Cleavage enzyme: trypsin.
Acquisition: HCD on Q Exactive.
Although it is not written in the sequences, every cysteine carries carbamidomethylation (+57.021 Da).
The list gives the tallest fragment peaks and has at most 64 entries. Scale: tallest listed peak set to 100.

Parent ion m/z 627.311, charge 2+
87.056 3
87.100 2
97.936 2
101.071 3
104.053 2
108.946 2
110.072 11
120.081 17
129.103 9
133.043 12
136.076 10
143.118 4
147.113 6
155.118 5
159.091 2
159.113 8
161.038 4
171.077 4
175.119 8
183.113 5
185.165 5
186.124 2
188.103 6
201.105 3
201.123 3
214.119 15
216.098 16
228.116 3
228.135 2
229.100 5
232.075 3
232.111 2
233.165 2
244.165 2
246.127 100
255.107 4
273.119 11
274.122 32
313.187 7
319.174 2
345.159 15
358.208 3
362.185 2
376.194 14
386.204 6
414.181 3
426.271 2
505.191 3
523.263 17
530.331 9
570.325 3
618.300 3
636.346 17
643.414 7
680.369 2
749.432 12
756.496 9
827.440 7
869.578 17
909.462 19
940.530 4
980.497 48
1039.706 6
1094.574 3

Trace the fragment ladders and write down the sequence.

The neutral mass calculated from the precursor m/z 627.311 and charge 2+ is 1252.607 Da.

The y ions, taken from the C-terminus, build up from water plus a proton (19.018):
y1 175.119: +156.101 = R
y3 319.174: +144.055 = maybe G + S; order not shown
y4 376.194: +57.020 = G
y5 523.263: +147.069 = F
y6 636.346: +113.083 = L/I
y7 749.432: +113.086 = L/I
y8 909.462: +160.030 = C(+57.02)
y9 980.497: +71.035 = A
Remaining mass between the last y ion and MH+: 273.12 = maybe C(+57.02) + L/I, or S + W; order not shown

The b-ion series, read from the N-terminus, with a start of 1.007 (one proton):
b2 274.122: +273.115 = maybe C(+57.02) + L/I, or S + W; order not shown
b3 345.159: +71.037 = A
b4 505.191: +160.032 = C(+57.02)

Result: [273.115]ACLLFG[144.055]R, incomplete where a mass is shown. Any L could be I.

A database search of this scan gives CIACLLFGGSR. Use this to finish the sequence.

273.115 Da is C[+57.0215]I, whose residues add up to 273.115.
144.055 Da is GS, whose residues add up to 144.053.
The peptide's calculated mass is 1252.606 Da.

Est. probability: 0.99
Labelled peaks:
y_1 175.119
y_3 319.174
y_4 376.194
y_5 523.263
y_6 636.346
y_7 749.432
y_8 909.462
y_9 980.497
b_2 274.122
b_3 345.159
b_4 505.191
a_1 133.043
a_2 246.127
precursor-H2O 2+ 618.300
int(AC) 232.075
imm. F 120.081
Apparently also in the isolation window: NTGIIILGGGLVK [z=2] - y_1 147.113, b_2 216.098, b_3 273.119, b_4 386.204, y_6 530.331, y_7 643.414, y_8 756.496, y_9 869.578